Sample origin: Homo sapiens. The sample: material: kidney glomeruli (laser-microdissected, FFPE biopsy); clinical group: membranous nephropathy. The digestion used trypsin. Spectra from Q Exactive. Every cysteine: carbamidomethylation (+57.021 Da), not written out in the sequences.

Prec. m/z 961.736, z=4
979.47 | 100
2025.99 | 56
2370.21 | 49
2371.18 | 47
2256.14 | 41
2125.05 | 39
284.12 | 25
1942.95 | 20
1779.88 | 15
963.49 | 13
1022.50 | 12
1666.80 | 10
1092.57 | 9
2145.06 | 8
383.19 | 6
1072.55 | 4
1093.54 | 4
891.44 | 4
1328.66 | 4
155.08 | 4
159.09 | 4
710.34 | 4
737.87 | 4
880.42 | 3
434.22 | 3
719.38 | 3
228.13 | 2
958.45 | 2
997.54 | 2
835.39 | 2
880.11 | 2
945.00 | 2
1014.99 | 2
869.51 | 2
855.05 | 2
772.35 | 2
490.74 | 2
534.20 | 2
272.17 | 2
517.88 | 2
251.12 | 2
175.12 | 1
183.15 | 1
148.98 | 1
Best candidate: [Delta:H(2)C(2)]-LGTIRPSSSVMNMHEIYTVLNPGEVLPTAFEASEK - long shot, 35%
Peak labels: [(979.47, "y(9)"), (2025.99, "b(18)-H2O"), (2370.21, "b(21)"), (2256.14, "b(20)"), (2125.05, "b(19)-H2O"), (284.12, "internal PGE"), (1942.95, "b(17)"), (1779.88, "b(16)"), (1022.50, "b(18) 2+"), (1666.80, "b(15)"), (1092.57, "y(10)"), (383.19, "internal PGEV"), (155.08, "internal PG"), (710.34, "y(6)"), (737.87, "y(14) 2+"), (434.22, "y(4)"), (228.13, "internal LN")]